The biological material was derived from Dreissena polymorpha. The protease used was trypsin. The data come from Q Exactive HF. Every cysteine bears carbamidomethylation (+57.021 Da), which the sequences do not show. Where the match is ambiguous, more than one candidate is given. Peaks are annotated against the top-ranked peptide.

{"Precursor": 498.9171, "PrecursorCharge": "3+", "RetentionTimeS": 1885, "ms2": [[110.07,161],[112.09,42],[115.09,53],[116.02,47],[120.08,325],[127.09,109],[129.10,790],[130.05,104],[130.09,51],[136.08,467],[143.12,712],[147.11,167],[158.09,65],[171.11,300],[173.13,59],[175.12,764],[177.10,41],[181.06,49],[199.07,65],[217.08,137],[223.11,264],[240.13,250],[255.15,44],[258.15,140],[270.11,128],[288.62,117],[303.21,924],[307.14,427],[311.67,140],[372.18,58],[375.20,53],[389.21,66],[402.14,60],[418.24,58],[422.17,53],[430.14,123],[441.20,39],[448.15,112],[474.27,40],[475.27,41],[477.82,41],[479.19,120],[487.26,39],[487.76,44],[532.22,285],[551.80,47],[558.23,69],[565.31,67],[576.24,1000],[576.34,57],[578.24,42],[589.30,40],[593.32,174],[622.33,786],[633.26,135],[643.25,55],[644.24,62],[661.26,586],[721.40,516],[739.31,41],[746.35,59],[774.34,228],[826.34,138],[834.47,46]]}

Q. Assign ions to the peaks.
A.
| m/z | ion |
|---|---|
| 175.12 | y1 +R |
| 303.21 | y2 +K |
| 418.24 | y3 +D |
| 565.31 | y4 +F |
| 622.33 | y5 +G |
| 311.67 | y5++ |
| 721.40 | y6 +V |
| 834.47 | y7 +I |
| 372.18 | b4 |
| 532.22 | b5 +C |
| 661.26 | b6 +E |
| 774.34 | b7 +I |
| 158.09 | y1-NH3 |
| 643.25 | b6-H2O |
| 644.24 | b6-NH3 |
| 633.26 | a6 |
| 746.35 | a7 |
| 112.09 | Imm-R-NH3 |
| 120.08 | Imm-F |

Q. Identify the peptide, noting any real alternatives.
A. KGDACEIVGFDKR
Estimated confidence: 0.99

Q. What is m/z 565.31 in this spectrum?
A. Identity of m/z 565.31: y4 - the last 4 residues (FDKR), charge 1+.

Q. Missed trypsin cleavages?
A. 2 left uncut: after K1 and K12.

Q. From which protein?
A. Elongation factor Tu (DPMN_118685, A0A9D4GGW5), residues 285 to 297.

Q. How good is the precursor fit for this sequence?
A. The computed m/z is 498.9172; the error is therefore -0.1 ppm.